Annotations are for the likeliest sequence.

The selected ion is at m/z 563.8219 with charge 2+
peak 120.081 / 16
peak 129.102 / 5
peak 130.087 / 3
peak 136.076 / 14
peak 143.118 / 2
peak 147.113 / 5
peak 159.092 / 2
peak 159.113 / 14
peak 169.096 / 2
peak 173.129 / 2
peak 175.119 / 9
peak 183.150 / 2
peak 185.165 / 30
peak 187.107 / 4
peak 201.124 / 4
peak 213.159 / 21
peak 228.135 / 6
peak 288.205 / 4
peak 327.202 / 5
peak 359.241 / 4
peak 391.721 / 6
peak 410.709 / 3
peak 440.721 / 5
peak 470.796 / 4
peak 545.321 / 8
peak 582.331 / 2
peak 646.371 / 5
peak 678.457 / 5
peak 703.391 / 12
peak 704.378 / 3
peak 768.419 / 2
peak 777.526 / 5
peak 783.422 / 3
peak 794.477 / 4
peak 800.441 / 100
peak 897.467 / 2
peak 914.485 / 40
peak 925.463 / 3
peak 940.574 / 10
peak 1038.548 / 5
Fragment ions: W immonium (159.09); y1 (175.12); a2 (185.17); b2 (213.16); int LN (228.14); y2 (288.21); b3 (327.20); y3 (359.24); y7-H2O 2+ (391.72); y4 (545.32); b6 (582.33); y5 (646.37); y6 (703.39); y7-NH3 (783.42); y7 (800.44); y8-NH3 (897.47); y8 (914.49)
Rank 1: VLNPGTWALR
Est. probability: 99%
Close rivals: n/a
Mods: none | Elemental formula: C52H83N15O13 | Theoretical neutral mass: 1125.6295 Da | Intensity explained: 68% | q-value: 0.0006 | Protein match: Laminin subunit alpha-5 (LAMA5, O15230) | Residues: 990-999 | Peptide ends: one end was not made by the enzyme | Residues whose order the peaks leave open: V1-L2

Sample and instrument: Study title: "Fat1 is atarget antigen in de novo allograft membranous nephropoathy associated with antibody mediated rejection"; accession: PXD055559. Taxonomy: Homo sapiens. Recorded for this sample: material: kidney allograft glomeruli (laser-microdissected, FFPE). The sample was digested using trypsin. Instrument = Q Exactive.